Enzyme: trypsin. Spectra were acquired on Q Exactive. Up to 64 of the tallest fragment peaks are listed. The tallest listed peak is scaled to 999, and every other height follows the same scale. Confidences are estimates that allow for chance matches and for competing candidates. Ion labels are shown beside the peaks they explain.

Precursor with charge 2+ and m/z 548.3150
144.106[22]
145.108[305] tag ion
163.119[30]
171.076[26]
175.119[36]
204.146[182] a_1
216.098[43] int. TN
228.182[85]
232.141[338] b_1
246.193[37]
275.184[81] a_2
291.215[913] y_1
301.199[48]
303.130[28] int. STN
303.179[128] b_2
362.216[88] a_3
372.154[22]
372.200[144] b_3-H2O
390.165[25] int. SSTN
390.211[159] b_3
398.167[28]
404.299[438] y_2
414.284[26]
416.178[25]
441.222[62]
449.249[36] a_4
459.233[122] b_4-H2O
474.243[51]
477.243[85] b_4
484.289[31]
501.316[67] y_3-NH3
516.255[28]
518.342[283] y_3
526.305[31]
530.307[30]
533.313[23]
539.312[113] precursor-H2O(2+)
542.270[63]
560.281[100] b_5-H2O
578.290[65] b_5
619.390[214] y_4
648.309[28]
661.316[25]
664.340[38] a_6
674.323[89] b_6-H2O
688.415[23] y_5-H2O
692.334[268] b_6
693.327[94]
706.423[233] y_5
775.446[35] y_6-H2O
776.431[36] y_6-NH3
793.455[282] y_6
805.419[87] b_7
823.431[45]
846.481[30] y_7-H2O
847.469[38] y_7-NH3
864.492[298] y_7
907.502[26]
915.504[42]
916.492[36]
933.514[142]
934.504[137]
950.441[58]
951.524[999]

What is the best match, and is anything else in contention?
* [iTRAQ4plex]-SASSTNLK[iTRAQ4plex] | 99%